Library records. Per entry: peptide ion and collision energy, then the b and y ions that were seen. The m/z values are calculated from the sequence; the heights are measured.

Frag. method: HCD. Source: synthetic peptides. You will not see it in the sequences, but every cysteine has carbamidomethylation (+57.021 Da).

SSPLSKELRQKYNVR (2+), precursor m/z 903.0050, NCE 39
ion at 175.071, 110 = b2; ion at 175.119, 999 = y1; ion at 272.124, 140 = b3
ion at 274.187, 170 = y2; ion at 385.208, 130 = b4; ion at 388.230, 120 = y3
ion at 472.240, 40 = b5; ion at 538.820, 320 = y8++; ion at 551.294, 230 = y4
ion at 600.335, 30 = b6; ion at 603.341, 60 = y9++; ion at 627.862, 30 = b11++
ion at 667.389, 90 = y10++; ion at 679.389, 300 = y5; ion at 710.905, 90 = y11++
ion at 729.378, 130 = b7; ion at 766.415, 80 = b13++; ion at 807.447, 759 = y6
ion at 815.973, 280 = y13++; ion at 842.462, 70 = b8; ion at 859.489, 70 = y14++
ion at 963.548, 30 = y7; ion at 998.563, 100 = b9; ion at 1076.632, 60 = y8
ion at 1126.621, 40 = b10; ion at 1254.716, 90 = b11; ion at 1531.823, 70 = b13
ion at 1630.891, 40 = b14

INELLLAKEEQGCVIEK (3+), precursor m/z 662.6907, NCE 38
ion at 147.113, 320 = y1; ion at 228.134, 669 = b2; ion at 276.155, 360 = y2
ion at 357.177, 999 = b3; ion at 389.239, 270 = y3; ion at 470.261, 220 = b4
ion at 488.308, 130 = y4; ion at 583.345, 50 = b5; ion at 610.303, 170 = y10++
ion at 645.822, 160 = y11++; ion at 648.339, 80 = y5; ion at 702.364, 80 = y12++
ion at 705.360, 290 = y6; ion at 758.906, 70 = y13++; ion at 833.419, 140 = y7
ion at 879.969, 10 = y15++; ion at 936.990, 10 = y16++; ion at 962.461, 230 = y8
ion at 1091.504, 330 = y9; ion at 1219.599, 170 = y10; ion at 1290.636, 190 = y11
ion at 1403.720, 80 = y12; ion at 1516.804, 10 = y13

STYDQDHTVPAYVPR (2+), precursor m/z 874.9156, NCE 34
ion at 175.119, 70 = y1; ion at 189.087, 70 = b2; ion at 272.172, 230 = y2
ion at 352.150, 10 = b3; ion at 371.240, 80 = y3; ion at 467.177, 50 = b4
ion at 520.288, 60 = y9++; ion at 534.303, 40 = y4; ion at 595.236, 10 = b5
ion at 605.341, 50 = y5; ion at 641.831, 20 = y11++; ion at 699.344, 60 = y12++
ion at 702.393, 999 = y6; ion at 710.263, 40 = b6; ion at 780.876, 70 = y13++
ion at 801.462, 290 = y7; ion at 831.400, 30 = y14++; ion at 847.322, 80 = b7
ion at 902.509, 340 = y8; ion at 948.369, 120 = b8; ion at 1039.568, 270 = y9
ion at 1047.438, 90 = b9; ion at 1154.595, 130 = y10; ion at 1215.528, 20 = b11
ion at 1282.654, 40 = y11; ion at 1378.591, 20 = b12; ion at 1397.681, 50 = y12
ion at 1477.659, 20 = b13; ion at 1560.744, 10 = y13

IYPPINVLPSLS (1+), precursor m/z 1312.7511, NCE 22
ion at 403.219, 30 = y4; ion at 516.303, 40 = y5; ion at 698.387, 20 = b6
ion at 729.414, 20 = y7; ion at 797.456, 230 = b7; ion at 910.540, 999 = b8
ion at 939.551, 10 = y9; ion at 1007.592, 20 = b9; ion at 1036.604, 939 = y10
ion at 1094.625, 30 = b10; ion at 1199.667, 10 = y11; ion at 1207.708, 170 = b11

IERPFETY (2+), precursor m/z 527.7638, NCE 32
ion at 182.081, 849 = y1; ion at 243.134, 80 = b2; ion at 283.129, 430 = y2
ion at 322.182, 30 = b5++; ion at 386.703, 110 = b6++; ion at 399.235, 290 = b3
ion at 437.227, 70 = b7++; ion at 496.288, 20 = b4; ion at 643.356, 240 = b5
ion at 656.293, 30 = y5; ion at 772.399, 999 = b6; ion at 812.394, 160 = y6
ion at 873.446, 330 = b7; ion at 941.436, 180 = y7

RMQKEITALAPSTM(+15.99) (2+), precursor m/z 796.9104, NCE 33
ion at 166.053, 380 = y1; ion at 267.101, 390 = y2; ion at 354.133, 80 = y3
ion at 451.186, 999 = y4; ion at 479.761, 30 = b8++; ion at 522.223, 150 = y5
ion at 536.303, 20 = b9++; ion at 571.821, 50 = b10++; ion at 620.348, 30 = b11++
ion at 673.345, 60 = b5; ion at 786.429, 70 = b6; ion at 887.477, 30 = b7
ion at 958.514, 100 = b8; ion at 1071.598, 310 = b9; ion at 1142.635, 999 = b10

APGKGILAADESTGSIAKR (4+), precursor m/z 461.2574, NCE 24
ion at 169.097, 50 = b2; ion at 175.119, 30 = y1; ion at 262.663, 20 = b6++
ion at 287.687, 10 = y5++; ion at 303.214, 20 = y2; ion at 316.198, 70 = y6++
ion at 319.205, 220 = b7++; ion at 354.214, 20 = b4; ion at 354.724, 250 = b8++
ion at 355.184, 40 = y10+++; ion at 366.722, 90 = y7++; ion at 374.251, 60 = y3
ion at 378.863, 110 = y11+++; ion at 390.242, 90 = b9++; ion at 402.542, 90 = y12+++
ion at 410.238, 370 = y8++; ion at 411.235, 30 = b5; ion at 440.237, 80 = y13+++
ion at 447.756, 100 = b10++; ion at 474.759, 380 = y9++; ion at 487.335, 20 = y4
ion at 512.277, 30 = b11++; ion at 524.319, 210 = b6; ion at 532.273, 999 = y10++
ion at 539.637, 10 = y16+++; ion at 558.644, 310 = y17+++; ion at 567.791, 929 = y11++
ion at 574.367, 30 = y5; ion at 590.995, 519 = y18+++; ion at 603.310, 679 = y12++
ion at 631.389, 90 = y6; ion at 637.403, 180 = b7; ion at 659.852, 60 = y13++
ion at 708.440, 160 = b8; ion at 732.436, 50 = y7; ion at 744.904, 50 = y15++
ion at 779.477, 30 = b9; ion at 819.468, 40 = y8; ion at 894.504, 10 = b10

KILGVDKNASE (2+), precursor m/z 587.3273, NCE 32
ion at 148.060, 136 = y1; ion at 235.092, 272 = y2; ion at 242.186, 295 = b2
ion at 355.270, 227 = b3; ion at 470.285, 68 = b9++; ion at 511.360, 182 = b5
ion at 513.801, 136 = b10++; ion at 548.267, 182 = y5; ion at 626.387, 136 = b6
ion at 663.294, 318 = y6; ion at 754.482, 114 = b7; ion at 762.363, 159 = y7
ion at 819.384, 522 = y8; ion at 932.468, 999 = y9; ion at 939.562, 114 = b9
ion at 1045.552, 227 = y10

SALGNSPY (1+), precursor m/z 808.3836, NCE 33
ion at 159.076, 60 = b2; ion at 182.081, 30 = y1; ion at 272.160, 90 = b3
ion at 279.134, 999 = y2; ion at 329.182, 70 = b4; ion at 366.166, 260 = y3
ion at 443.225, 50 = b5; ion at 530.257, 190 = b6; ion at 627.310, 10 = b7
ion at 650.314, 40 = y6